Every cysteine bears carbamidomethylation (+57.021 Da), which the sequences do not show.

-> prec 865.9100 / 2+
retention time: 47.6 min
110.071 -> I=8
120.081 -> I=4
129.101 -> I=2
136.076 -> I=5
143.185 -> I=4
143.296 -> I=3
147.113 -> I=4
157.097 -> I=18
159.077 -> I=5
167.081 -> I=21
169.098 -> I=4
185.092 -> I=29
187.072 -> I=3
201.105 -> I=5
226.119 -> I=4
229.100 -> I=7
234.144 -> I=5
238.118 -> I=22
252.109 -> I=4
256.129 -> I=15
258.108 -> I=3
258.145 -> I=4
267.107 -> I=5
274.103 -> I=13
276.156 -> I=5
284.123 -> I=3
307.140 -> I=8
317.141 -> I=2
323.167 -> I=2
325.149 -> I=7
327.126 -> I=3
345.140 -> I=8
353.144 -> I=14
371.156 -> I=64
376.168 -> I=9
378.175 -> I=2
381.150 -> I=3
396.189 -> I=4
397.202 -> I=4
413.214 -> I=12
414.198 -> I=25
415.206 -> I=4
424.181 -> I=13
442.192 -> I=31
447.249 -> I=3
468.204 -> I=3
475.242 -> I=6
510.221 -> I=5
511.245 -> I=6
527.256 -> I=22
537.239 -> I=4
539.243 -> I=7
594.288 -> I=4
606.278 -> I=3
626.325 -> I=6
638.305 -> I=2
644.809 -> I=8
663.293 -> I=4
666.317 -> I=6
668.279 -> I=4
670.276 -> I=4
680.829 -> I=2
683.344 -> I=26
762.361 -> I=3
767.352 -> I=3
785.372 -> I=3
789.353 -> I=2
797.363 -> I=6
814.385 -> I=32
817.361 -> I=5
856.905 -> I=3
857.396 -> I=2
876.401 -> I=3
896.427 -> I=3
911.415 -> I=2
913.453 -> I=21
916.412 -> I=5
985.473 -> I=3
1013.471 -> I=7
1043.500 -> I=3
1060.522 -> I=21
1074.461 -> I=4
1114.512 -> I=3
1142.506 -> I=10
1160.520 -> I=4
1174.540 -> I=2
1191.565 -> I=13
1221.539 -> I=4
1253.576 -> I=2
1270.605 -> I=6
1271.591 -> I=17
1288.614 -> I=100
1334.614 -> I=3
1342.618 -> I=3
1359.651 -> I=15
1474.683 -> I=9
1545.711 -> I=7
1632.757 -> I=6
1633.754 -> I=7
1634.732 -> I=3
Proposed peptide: PPQLDADSSYFLYSK
Chance of being right: 45%
Precursor neutral mass: 1729.805 Da
Fragment annotation:
147.113 y1
234.144 y2
397.202 y3
1633.754 y14
323.167 b3
911.415 b9
1074.461 b10
1221.539 b11
1334.614 b12
129.101 y1-H2O
856.905 precursor-H2O^2
857.396 precursor-NH3^2
120.081 F immonium
136.076 Y immonium

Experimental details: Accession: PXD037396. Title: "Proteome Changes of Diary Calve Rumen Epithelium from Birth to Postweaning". The sample derives from Bos taurus. Sample details: strain: Holstein; material: rumen epithelium. The protein sample was treated with trypsin for digestion. Setup: Q Exactive HF, HCD.